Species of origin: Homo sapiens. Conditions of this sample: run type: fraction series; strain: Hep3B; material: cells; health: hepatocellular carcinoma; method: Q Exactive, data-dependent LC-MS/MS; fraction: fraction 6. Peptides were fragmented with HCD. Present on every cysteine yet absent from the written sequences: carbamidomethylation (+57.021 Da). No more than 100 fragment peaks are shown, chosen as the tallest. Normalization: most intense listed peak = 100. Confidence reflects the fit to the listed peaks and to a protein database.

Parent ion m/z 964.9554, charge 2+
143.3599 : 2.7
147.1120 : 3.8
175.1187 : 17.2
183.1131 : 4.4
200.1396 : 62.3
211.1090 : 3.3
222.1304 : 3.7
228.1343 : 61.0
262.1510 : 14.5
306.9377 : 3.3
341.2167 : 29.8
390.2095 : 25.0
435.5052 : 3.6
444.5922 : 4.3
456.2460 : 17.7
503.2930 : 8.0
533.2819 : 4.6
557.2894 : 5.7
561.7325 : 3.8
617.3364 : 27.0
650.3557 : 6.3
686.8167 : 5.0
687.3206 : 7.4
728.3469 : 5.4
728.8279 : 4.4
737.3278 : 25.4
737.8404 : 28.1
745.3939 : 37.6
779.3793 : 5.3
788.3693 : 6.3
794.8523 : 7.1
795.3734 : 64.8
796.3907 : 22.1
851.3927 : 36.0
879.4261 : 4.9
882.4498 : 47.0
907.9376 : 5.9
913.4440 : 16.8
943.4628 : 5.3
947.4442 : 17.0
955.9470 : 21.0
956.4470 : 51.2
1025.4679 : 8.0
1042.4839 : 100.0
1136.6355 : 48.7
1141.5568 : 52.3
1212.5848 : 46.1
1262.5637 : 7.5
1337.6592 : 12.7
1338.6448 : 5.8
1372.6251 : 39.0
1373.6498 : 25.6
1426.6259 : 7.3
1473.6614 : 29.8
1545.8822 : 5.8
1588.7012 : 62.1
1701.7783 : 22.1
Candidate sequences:
1) NLLDTCAVCHQNIQSR	secure, 99%
PTMs: only the fixed ones
Chemical formula: C77H129N27O27S2
Monoisotopic mass: 1927.8993 Da
Precursor error: -1.6 ppm
Cleavages seen: 15 of 15
Source protein: Transcription intermediary factor 1-alpha (TRIM24, O15164)
Protein positions: 51-66
Precursor neutral mass: 1927.896 Da
Identified fragments: y1 = 175.12, y2 = 262.15, y3 = 390.21, y4 = 503.29, y5 = 617.34, y6 = 745.39, y7 = 882.45, y8 = 1042.48, y9 = 1141.56, y10 = 1212.58, y11 = 1372.63, y11²⁺ = 686.82, y12 = 1473.66, y12²⁺ = 737.33, y13 = 1588.70, y13²⁺ = 794.85, y14 = 1701.78, y14²⁺ = 851.39, y15²⁺ = 907.94, b2 = 228.13, b3 = 341.22, b4 = 456.25, b5 = 557.29, b7 = 788.37, b12 = 1426.63, y8-NH3 = 1025.47, y12-NH3²⁺ = 728.83, b2-NH3 = 211.11, a2 = 200.14, precursor-H2O²⁺ = 955.95, precursor-NH3²⁺ = 956.45, y11²⁺+i = 687.32